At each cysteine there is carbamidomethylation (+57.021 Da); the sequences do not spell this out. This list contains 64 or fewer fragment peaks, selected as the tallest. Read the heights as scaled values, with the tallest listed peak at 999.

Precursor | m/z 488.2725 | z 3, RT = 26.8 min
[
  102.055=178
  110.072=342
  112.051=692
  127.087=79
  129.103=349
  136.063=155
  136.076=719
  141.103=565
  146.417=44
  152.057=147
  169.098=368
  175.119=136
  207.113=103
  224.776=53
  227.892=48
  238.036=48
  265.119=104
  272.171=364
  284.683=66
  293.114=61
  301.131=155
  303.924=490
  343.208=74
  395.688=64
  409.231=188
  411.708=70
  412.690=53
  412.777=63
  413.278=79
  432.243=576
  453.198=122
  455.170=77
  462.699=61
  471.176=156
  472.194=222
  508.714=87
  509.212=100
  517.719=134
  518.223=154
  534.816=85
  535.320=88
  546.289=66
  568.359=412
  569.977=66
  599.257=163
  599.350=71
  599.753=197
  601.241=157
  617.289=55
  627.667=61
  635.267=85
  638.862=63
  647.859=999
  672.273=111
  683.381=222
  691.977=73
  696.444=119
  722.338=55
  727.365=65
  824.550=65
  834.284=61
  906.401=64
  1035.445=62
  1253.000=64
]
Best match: PAPEEDKKPKPAR (99%)
Modifications: none | Monoisotopic mass: 1461.7940 Da | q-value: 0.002 | Protein: Hypoxia up-regulated protein 1 (Hyou1, Q9JKR6) | Protein positions: 679-691 | Organism: Mus musculus
Identified fragments:
[
  102.055=178 = imm(E)
  110.072=342 = ?
  112.051=692 = ?
  127.087=79 = ?
  129.103=349 = ?
  136.063=155 = ?
  136.076=719 = ?
  141.103=565 = a2
  146.417=44 = ?
  152.057=147 = ?
  169.098=368 = b2
  175.119=136 = y1
  207.113=103 = ?
  224.776=53 = ?
  227.892=48 = ?
  238.036=48 = ?
  265.119=104 = ?
  272.171=364 = ?
  284.683=66 = y5^2
  293.114=61 = ?
  301.131=155 = ?
  303.924=490 = ?
  343.208=74 = y3
  395.688=64 = ?
  409.231=188 = ?
  411.708=70 = ?
  412.690=53 = ?
  412.777=63 = y7^2
  413.278=79 = ?
  432.243=576 = y11^3
  453.198=122 = ?
  455.170=77 = ?
  462.699=61 = ?
  471.176=156 = int(PEED)
  472.194=222 = ?
  508.714=87 = ?
  509.212=100 = ?
  517.719=134 = ?
  518.223=154 = ?
  534.816=85 = y9^2
  535.320=88 = y9^2+i
  546.289=66 = ?
  568.359=412 = y5
  569.977=66 = ?
  599.257=163 = ?
  599.350=71 = ?
  599.753=197 = ?
  601.241=157 = ?
  617.289=55 = ?
  627.667=61 = ?
  635.267=85 = ?
  638.862=63 = y11-H2O^2
  647.859=999 = y11^2
  672.273=111 = ?
  683.381=222 = y12^2
  691.977=73 = ?
  696.444=119 = y6
  722.338=55 = ?
  727.365=65 = int(PEEDKK)
  824.550=65 = y7
  834.284=61 = ?
  906.401=64 = ?
  1035.445=62 = ?
  1253.000=64 = ?
]

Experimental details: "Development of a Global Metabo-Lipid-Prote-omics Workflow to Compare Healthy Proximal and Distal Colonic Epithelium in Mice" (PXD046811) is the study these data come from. The sample material stems from Mus musculus. Sample details: genotype: wild type; health: healthy. Peptides were generated by digestion with trypsin. Which instrument and fragmentation? Q Exactive HF-X and HCD.